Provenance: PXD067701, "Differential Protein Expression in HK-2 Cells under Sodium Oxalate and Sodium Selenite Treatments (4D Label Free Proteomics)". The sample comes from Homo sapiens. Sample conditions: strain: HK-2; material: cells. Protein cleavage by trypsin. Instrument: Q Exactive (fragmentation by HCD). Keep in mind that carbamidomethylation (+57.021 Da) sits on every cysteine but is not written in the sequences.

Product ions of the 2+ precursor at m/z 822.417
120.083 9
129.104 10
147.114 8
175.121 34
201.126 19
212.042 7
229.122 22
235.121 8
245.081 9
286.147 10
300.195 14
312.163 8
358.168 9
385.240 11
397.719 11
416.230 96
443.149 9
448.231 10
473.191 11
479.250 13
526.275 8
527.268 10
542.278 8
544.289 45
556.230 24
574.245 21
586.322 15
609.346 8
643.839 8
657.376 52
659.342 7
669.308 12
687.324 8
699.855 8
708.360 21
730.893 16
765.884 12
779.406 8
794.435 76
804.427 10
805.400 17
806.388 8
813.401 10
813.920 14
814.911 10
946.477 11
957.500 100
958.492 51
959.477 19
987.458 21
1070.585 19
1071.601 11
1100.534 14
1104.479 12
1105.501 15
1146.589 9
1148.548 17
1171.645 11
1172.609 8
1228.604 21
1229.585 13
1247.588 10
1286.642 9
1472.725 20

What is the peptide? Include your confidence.
LDEDTIYHLQPSGR, secure

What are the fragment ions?
175.121 -> y1 | 201.126 -> a2 | 229.122 -> b2 | 245.081 -> int(DE) | 358.168 -> b3 | 397.719 -> y7(2+) | 416.230 -> y4 | 473.191 -> b4 | 479.250 -> y8(2+) | 526.275 -> y5-18 | 527.268 -> y5-17 | 542.278 -> int(YHLQ) | 544.289 -> y5 | 556.230 -> b5-18 | 574.245 -> b5 | 586.322 -> y10(2+) | 643.839 -> y11(2+) | 657.376 -> y6 | 669.308 -> b6-18 | 687.324 -> b6 | 699.855 -> y12-17(2+) | 708.360 -> y12(2+) | 765.884 -> y13(2+) | 794.435 -> y7 | 813.401 -> p-18(2+) | 957.500 -> y8 | 987.458 -> b8 | 1070.585 -> y9 | 1100.534 -> b9 | 1171.645 -> y10 | 1228.604 -> b10 | 1286.642 -> y11

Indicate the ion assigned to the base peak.
The ion observed at m/z 957.500 is y8. It represents the last 8 residues (YHLQPSGR), charge 1+.

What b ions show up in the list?
b2, b3, b4, b5, b6, b8, b9 and b10.